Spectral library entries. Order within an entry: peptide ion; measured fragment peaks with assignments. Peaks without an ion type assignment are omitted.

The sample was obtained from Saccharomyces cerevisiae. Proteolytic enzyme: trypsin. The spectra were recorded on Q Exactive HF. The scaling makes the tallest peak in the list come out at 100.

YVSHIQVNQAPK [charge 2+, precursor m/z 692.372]
110.072 / 65.9% <imm. H>
129.102 / 74.4% <y1-H2O>
136.076 / 75.5% <imm. Y>
147.113 / 55.5% <y1>
197.103 / 24.6% <internal-SH-CO>
225.098 / 64.3% <internal-SH>
235.144 / 58.1% <a2>
243.109 / 15.0% <internal-NQ>
244.165 / 100.0% <y2>
263.139 / 13.4% <b2>
315.202 / 12.1% <y3>
338.182 / 31.2% <internal-SHI>
342.177 / 8.4% <internal-QVN>
459.234 / 8.3% <a4>
466.241 / 15.3% <internal-SHIQ>
487.230 / 25.3% <b4>
557.306 / 7.7% <y5>
572.318 / 14.7% <a5>
600.312 / 22.8% <b5>
728.371 / 16.7% <b6>
784.429 / 14.8% <y7>
827.439 / 12.3% <b7>
897.514 / 20.7% <y8>
Match confidence: very high